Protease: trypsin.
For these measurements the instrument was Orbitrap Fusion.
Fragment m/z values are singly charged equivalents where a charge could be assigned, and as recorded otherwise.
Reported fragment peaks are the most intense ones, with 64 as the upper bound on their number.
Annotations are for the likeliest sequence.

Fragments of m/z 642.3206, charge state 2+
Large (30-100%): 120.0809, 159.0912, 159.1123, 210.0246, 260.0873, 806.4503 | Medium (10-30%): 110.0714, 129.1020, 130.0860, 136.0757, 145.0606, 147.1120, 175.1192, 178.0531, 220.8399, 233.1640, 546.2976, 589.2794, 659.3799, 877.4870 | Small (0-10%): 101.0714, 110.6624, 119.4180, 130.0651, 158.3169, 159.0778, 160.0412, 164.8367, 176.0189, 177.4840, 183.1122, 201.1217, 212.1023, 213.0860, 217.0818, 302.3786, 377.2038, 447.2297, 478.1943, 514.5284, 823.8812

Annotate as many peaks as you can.
175.1192 (y1); 447.2297 (y4); 546.2976 (y5); 659.3799 (y6); 806.4503 (y7); 877.4870 (y8); 145.0606 (b2); 260.0873 (b3); 478.1943 (b5); 159.0778 (int(AS)); 120.0809 (imm. F)

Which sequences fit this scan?
- SGDFAFLVNASR, 99%

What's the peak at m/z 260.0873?
m/z 260.0873 is assigned as b3, that is, the first 3 residues (SGD), charge 1+.

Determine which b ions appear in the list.
b2, b3 and b5.

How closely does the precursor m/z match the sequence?
Referenced to the computed m/z of 642.3226, the error is -3.1 ppm.

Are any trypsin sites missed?
No missed sites.